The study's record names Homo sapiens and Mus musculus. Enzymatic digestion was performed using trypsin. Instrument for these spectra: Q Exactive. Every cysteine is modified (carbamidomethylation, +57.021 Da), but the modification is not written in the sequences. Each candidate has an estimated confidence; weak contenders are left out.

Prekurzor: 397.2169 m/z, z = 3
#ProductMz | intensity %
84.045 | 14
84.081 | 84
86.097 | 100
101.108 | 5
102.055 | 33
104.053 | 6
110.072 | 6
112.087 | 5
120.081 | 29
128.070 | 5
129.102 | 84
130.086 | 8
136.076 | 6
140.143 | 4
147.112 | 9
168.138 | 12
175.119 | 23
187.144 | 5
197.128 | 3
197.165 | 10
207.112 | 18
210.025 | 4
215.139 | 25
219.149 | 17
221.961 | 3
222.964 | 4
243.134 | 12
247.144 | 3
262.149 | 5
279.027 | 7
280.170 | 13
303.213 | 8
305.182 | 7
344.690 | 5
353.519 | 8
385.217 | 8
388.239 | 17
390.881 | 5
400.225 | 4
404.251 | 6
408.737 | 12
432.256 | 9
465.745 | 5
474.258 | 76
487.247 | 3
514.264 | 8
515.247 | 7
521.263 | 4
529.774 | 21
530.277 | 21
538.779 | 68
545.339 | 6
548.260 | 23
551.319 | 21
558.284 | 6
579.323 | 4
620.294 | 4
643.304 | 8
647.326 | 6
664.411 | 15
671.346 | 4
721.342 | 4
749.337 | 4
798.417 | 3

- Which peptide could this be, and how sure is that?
  1. LEMKEERVR	very strong

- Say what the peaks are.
  175.119 = y1, 280.170 = y4(2+), 344.690 = y5(2+), 408.737 = y6(2+), 474.258 = y7(2+), 538.779 = y8(2+), 243.134 = b2, 671.346 = y5-17, 400.225 = y6-17(2+), 465.745 = y7-17(2+), 529.774 = y8-18(2+), 215.139 = a2, 385.217 = internal ERV, 514.264 = internal EERV, 84.045 = immonium E-18, 84.081 = immonium K-17, 86.097 = immonium L/I, 101.108 = immonium K, 102.055 = immonium E, 104.053 = immonium M, 112.087 = immonium R-17, 530.277 = y8-18(2+) isotope

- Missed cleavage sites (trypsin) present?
  2 (after K4 and R7).